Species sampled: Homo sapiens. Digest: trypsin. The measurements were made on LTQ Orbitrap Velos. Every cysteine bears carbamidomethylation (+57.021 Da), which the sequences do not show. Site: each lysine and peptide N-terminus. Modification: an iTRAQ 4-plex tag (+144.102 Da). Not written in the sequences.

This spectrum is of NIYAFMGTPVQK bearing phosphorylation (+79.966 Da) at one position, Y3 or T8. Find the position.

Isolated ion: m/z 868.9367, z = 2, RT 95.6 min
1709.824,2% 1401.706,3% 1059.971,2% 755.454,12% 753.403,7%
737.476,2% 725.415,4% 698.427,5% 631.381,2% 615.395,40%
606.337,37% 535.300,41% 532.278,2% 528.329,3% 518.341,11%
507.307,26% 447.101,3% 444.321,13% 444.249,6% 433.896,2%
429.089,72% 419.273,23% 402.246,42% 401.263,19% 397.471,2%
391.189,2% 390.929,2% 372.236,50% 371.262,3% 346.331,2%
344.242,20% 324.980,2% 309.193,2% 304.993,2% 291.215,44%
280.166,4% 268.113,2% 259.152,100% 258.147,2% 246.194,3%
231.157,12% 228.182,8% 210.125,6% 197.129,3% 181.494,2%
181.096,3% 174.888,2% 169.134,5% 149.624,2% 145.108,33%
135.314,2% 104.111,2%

When tested against b_3 at 535.300, b_4 at 606.337 and b_5 at 753.403, the placement at T8 holds and the placement at Y3 does not. The peptide is NIYAFMGT[+79.9663]PVQK, with the modification on T8.

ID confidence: 99%
Annotation: b_1 259.152, b_2 372.236, y_1 291.215, y_2-17 402.246, b_3 535.300, y_4 615.395, b_4 606.337, cleaved tag 145.108, a_3 507.307, y_2 419.273, a_2 344.242, y_2-18 401.263, y_6-98 755.454, a_1 231.157, y_3 518.341, b_5 753.403, y_5-98 698.427, int PV-28 169.134, a_5 725.415, int PV 197.129